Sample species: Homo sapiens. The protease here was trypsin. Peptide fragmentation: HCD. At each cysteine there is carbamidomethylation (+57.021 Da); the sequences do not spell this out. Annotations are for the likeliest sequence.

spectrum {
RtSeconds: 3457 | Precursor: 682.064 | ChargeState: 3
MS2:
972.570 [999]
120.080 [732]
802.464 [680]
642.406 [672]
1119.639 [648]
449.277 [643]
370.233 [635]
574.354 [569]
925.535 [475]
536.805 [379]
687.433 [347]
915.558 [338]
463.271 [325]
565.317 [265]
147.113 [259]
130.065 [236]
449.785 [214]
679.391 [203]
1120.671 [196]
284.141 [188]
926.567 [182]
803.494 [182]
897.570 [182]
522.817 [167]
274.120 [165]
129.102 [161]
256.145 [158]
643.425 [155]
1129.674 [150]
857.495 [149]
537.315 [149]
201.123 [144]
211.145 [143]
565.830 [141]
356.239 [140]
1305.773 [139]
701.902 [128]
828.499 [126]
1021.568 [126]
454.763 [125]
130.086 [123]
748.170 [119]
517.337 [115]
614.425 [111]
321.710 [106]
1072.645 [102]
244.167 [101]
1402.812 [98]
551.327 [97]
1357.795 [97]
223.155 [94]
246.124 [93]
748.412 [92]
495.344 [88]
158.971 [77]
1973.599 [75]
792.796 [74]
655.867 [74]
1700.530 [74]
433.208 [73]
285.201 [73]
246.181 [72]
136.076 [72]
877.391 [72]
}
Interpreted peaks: 147.113 is y1 +K; 246.181 is y2 +V; 517.337 is y5 +GTL; 574.354 is y6 +G; 687.433 is y7 +I; 802.464 is y8 +D; 915.558 is y9 +L; 972.570 is y10 +G; 1119.639 is y11 +F; 285.201 is b2 +KR; 495.344 is b4 +PL; 642.406 is b5 +F; 321.710 is b5(2+); 370.233 is b6(2+) +P; 925.535 is b7 +W; 463.271 is b7(2+); 536.805 is b8(2+) +F; 565.317 is b9(2+) +G; 129.102 is y1-H2O; 130.086 is y1-NH3; 449.277 is y9-H2O(2+); 454.763 is b7-NH3(2+); 211.145 is int(PL); 256.145 is int(PW-CO); 284.141 is int(PW); 433.208 is int(FGLD); 120.080 is imm(F)
Best match: KRPLFPWFGLDIGGTLVK
Match confidence: 0.99
Next best: none
Molecular formula: C100H154N24O22 | Calculated mass: 2043.1670 Da | Bond coverage: 13 of 17 | Protein match: Pantothenate kinase 2, mitochondrial (PANK2, Q9BZ23) | Protein positions: 207-224 | Precursor neutral mass: 2043.170 Da | Order not shown by the fragments: K1-R2, P3-L4, G14-L16